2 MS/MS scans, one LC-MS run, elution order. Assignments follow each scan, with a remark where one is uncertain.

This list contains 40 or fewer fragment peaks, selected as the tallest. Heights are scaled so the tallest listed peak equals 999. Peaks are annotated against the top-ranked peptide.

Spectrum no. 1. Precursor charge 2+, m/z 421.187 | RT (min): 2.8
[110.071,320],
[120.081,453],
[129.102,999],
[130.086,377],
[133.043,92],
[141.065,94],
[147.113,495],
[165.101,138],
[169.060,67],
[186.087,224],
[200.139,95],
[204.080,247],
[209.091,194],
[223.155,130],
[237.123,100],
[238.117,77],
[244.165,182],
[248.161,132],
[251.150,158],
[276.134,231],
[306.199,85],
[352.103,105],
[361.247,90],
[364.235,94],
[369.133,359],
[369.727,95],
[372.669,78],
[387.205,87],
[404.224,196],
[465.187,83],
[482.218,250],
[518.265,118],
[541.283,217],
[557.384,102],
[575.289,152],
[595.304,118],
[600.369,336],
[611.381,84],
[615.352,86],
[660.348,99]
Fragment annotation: -
First choice: none found

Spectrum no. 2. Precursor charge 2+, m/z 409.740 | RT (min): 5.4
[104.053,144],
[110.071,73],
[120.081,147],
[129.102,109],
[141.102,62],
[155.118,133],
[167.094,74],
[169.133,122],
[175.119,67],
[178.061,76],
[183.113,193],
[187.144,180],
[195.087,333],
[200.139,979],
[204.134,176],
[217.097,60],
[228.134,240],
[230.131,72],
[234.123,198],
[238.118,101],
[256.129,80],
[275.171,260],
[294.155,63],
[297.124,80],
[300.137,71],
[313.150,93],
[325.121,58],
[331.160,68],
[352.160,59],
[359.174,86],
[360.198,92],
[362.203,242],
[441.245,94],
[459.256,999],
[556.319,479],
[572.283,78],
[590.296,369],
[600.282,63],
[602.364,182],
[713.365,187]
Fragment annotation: 200.139 [b2] | 362.203 [y4] | 183.113 [b2-NH3] | 204.134 [y2] | 129.102 [y1-H2O]
First choice: AKEKTGGK
ID confidence: 30%

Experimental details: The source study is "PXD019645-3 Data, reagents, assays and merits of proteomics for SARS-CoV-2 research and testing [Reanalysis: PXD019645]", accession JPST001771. The study provides deep proteomes of cell line models used in SARS-CoV-2 research (Calu-3, Caco-2, ACE2-transfected A549, Vero E6) and follows proteome changes upon SARS-CoV-2 infection of Vero E6 cells. It also builds spectral libraries for DIA and PRM assays of viral proteins. Sample details: material: cells. The protease here was trypsin. Run on Orbitrap Fusion Lumos.